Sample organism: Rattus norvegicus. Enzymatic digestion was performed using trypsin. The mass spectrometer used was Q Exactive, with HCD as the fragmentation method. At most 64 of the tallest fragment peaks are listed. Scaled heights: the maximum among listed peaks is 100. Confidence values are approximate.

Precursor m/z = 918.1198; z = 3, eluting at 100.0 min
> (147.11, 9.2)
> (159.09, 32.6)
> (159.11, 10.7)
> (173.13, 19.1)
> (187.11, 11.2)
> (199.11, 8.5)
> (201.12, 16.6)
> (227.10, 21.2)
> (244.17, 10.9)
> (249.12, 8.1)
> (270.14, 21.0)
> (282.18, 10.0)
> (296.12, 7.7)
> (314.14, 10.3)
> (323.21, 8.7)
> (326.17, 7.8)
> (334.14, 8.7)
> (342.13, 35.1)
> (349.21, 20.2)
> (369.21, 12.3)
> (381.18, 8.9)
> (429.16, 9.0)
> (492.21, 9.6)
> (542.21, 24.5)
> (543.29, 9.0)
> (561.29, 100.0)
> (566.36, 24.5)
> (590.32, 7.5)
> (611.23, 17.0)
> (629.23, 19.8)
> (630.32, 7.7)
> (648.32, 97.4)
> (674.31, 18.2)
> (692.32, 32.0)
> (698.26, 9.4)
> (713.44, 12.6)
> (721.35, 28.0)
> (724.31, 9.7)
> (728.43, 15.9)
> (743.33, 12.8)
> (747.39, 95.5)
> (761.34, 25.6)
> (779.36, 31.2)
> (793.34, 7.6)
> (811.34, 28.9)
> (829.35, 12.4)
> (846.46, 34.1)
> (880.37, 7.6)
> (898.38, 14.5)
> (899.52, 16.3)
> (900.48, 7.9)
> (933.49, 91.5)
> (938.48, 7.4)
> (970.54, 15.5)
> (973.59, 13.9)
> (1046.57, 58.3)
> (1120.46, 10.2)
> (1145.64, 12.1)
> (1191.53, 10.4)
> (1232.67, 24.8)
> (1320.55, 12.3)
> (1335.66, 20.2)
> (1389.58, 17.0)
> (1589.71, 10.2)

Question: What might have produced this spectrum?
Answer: FTDQSLSPEDAESLSVLSVVSPDTTK [very strong]

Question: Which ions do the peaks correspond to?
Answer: y1 147.11 | internal-SV-CO 159.11 | internal-SL-CO 173.13 | internal-SV 187.11 | internal-PE-CO 199.11 | internal-SL 201.12 | internal-PE 227.10 | b2 249.12 | internal-SPE-H2O 296.12 | internal-SPE 314.14 | internal-PED 342.13 | y3 349.21 | internal-SPED 429.16 | b4 492.21 | internal-PEDAE 542.21 | y5 561.29 | y6 648.32 | b6-H2O 674.31 | b6 692.32 | y7 747.39 | b7-H2O 761.34 | b7 779.36 | y8 846.46 | y9 933.49 | y10 1046.57 | y11 1145.64 | y12 1232.67 | b12 1320.55 | b13-H2O 1389.58 | b15-H2O 1589.71

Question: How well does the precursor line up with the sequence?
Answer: Against the calculated m/z of 918.1185, the error is +1.4 ppm.

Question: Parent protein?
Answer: Microtubule-associated protein 1A (Map1a, P34926), residues 1128 to 1153 (other genes whose proteins hold it: 2).